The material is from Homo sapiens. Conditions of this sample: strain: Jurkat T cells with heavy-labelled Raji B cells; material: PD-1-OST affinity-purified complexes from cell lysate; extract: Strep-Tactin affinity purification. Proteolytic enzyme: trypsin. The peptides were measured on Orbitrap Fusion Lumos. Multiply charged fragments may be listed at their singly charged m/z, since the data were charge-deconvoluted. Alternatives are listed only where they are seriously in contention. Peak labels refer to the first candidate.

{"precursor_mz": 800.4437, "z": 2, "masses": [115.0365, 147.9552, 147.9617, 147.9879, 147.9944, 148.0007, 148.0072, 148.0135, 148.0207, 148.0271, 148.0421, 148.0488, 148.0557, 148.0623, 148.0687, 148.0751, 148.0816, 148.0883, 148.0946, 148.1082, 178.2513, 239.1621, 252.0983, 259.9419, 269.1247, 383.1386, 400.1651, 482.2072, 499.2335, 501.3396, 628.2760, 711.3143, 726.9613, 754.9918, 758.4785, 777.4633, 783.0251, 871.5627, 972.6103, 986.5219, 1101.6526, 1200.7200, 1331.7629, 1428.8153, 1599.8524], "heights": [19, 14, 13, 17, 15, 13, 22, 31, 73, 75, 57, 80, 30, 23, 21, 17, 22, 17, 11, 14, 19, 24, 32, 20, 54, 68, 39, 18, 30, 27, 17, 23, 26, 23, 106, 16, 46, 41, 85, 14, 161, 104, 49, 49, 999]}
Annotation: 1101.6526 (y10); 758.4785 (y7); 1200.7200 (y11); 972.6103 (y9); 383.1386 (b3-NH3); 269.1247 (b2); 1428.8153 (y13); 1331.7629 (y12); 871.5627 (y8); 400.1651 (b3); 252.0983 (b2-NH3); 499.2335 (b4); 501.3396 (y4); 711.3143 (b6-H2O); 482.2072 (b4-NH3); 628.2760 (b5)
Interpretation: [Carbamidomethyl]-NPMVETLGTVLQLK
Estimated confidence: favoured
Observed mass: 1598.873 Da